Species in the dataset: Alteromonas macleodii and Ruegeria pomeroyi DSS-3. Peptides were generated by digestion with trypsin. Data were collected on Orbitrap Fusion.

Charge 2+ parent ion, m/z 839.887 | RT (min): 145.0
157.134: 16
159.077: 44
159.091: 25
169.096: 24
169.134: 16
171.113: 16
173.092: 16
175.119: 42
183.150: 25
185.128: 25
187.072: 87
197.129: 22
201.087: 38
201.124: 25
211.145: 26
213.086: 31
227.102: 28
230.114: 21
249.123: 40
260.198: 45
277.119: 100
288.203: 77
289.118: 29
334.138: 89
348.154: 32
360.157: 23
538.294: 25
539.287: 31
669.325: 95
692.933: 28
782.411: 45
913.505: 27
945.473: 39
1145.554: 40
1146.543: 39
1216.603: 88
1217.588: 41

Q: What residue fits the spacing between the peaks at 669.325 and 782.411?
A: Observed difference: 113.086. Matching residue: leucine or isoleucine (L/I). Residue mass: 113.084.

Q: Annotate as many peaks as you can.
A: 260.198 is y2 +LK; 538.294 is y4 +DY; 669.325 is y5 +M; 782.411 is y6 +L; 945.473 is y7 +Y; 1145.554 is y9 +AE; 1216.603 is y10 +A; 187.072 is b2 +DA; 334.138 is b3 +F; 159.077 is a2; 173.092 is int(EA-CO); 201.087 is int(EA); 249.123 is int(FE-CO); 277.119 is int(FE); 348.154 is int(AFE); 360.157 is int(LMD)

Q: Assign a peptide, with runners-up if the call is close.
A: DAFEAAEYLMDYLK 99%

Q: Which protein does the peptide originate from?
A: Molybdopterin synthase catalytic subunit (SPO3633, Q5LMD1, Ruegeria pomeroyi), residues 103 to 116.